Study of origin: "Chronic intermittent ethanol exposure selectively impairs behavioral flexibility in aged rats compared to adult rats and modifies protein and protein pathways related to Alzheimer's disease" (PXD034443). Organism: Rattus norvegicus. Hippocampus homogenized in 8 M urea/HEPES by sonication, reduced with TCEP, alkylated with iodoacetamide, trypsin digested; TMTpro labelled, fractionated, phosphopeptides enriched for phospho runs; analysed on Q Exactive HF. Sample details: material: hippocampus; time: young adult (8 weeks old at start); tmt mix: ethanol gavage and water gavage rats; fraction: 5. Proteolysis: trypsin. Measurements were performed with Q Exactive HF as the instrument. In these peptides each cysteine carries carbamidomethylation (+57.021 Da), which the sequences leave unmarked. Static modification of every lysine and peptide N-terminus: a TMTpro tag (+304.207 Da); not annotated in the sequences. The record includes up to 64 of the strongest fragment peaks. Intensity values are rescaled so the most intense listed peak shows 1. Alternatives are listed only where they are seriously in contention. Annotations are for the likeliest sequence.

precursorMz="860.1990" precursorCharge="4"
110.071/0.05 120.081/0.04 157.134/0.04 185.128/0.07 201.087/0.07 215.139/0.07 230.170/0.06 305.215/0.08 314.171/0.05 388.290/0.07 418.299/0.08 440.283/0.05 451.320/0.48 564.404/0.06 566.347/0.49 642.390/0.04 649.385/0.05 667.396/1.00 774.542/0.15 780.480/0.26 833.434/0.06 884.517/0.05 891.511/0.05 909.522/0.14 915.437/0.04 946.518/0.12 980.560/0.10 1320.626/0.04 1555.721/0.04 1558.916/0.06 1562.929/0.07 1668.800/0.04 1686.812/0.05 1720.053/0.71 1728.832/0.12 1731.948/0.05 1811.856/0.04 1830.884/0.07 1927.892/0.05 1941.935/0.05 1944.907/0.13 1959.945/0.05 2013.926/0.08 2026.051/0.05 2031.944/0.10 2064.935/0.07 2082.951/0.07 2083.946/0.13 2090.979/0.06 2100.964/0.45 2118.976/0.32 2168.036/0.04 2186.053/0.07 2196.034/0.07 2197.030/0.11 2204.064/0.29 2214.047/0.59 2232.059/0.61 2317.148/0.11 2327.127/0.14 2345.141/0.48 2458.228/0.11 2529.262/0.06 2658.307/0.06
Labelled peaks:
ion	m/z
H immonium	110.071
F immonium	120.081
internal-LA-CO	157.134
internal-LA	185.128
internal-AE	201.087
internal-TI	215.139
tag ion	305.215
internal-LAE	314.171
y1	451.320
y2	566.347
y3-H2O	649.385
y3	667.396
y4	780.480
b6-NH3	833.434
y5-H2O	891.511
y5	909.522
b14 2+	915.437
y6	980.560
b9	1320.626
b13	1728.832
b15-NH3	1927.892
b15	1944.907
b16-H2O	2013.926
b16	2031.944
a17	2090.979
b17-H2O	2100.964
b17	2118.976
a18	2204.064
b18-H2O	2214.047
b18	2232.059
a19	2317.148
b19-H2O	2327.127
b19	2345.141
b20	2458.228
b21	2529.262
b22	2658.307
Proposed sequence: NGTTTACYFGTIHTDSSLILAEITDK
ID confidence: 99%
Mods: only the fixed ones | Monoisotopic mass: 3436.7681 Da | Matched intensity: 73% | Cleavages seen: 14 of 25 | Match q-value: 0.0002 | Taxon: Rattus norvegicus